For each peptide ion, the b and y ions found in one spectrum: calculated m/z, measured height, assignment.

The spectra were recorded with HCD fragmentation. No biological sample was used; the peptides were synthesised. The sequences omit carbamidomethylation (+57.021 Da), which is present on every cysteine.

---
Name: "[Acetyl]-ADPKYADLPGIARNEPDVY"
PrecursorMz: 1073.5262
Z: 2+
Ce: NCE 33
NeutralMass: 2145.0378
masses: [182.081, 229.082, 281.150, 326.135, 454.230, 493.229, 617.293, 705.872, 803.357, 827.415, 892.416, 910.963, 916.441, 933.455, 959.489, 963.453, 1076.537, 1133.559, 1230.611, 1343.695, 1458.722, 1529.759, 1692.823]
heights: [10, 20, 30, 90, 40, 90, 170, 10, 140, 20, 40, 20, 30, 50, 260, 130, 20, 80, 999, 410, 160, 210, 130]
annotation: ["y(1)+", "b(2)+", "y(2)+", "b(3)+", "b(4)+", "y(4)+", "b(5)+", "b(13)++", "b(7)+", "b(15)++", "y(7)+", "y(16)++", "b(8)+", "b(17)++", "y(17)++", "y(8)+", "y(9)+", "y(10)+", "y(11)+", "y(12)+", "y(13)+", "y(14)+", "y(15)+"]

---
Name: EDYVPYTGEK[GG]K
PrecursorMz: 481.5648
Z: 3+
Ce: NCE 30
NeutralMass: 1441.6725
masses: [147.113, 245.077, 259.650, 338.685, 389.251, 408.140, 468.743, 507.209, 518.293, 575.315, 599.809, 604.261, 676.362, 767.325, 839.426, 936.479]
heights: [120, 150, 30, 40, 290, 270, 829, 160, 180, 599, 10, 150, 999, 30, 350, 140]
annotation: ["y(1)+", "b(2)+", "y(3)++", "y(5)++", "y(2)+", "b(3)+", "y(7)++", "b(4)+", "y(3)+", "y(4)+", "y(9)++", "b(5)+", "y(5)+", "b(6)+", "y(6)+", "y(7)+"]

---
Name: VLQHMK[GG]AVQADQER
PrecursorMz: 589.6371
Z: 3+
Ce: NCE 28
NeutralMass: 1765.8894
masses: [175.119, 213.160, 304.162, 341.218, 373.675, 423.209, 426.231, 432.220, 461.750, 478.277, 511.284, 547.247, 575.313, 579.797, 609.318, 610.832, 618.284, 645.317, 668.346, 713.846, 746.343, 777.876, 834.418, 845.411, 851.456, 916.448, 922.493, 1021.561, 1158.586, 1289.627]
heights: [60, 150, 40, 40, 110, 60, 100, 210, 270, 60, 280, 330, 110, 50, 90, 40, 919, 70, 20, 260, 999, 200, 170, 190, 110, 170, 230, 120, 20, 30]
annotation: ["y(1)+", "b(2)+", "y(2)+", "b(3)+", "y(6)++", "y(7)++", "b(6)++", "y(3)+", "b(7)++", "b(4)+", "b(8)++", "y(4)+", "b(9)++", "y(9)++", "b(5)+", "b(10)++", "y(5)+", "y(10)++", "b(11)++", "y(11)++", "y(6)+", "y(12)++", "y(13)++", "y(7)+", "b(6)+", "y(8)+", "b(7)+", "b(8)+", "y(9)+", "y(10)+"]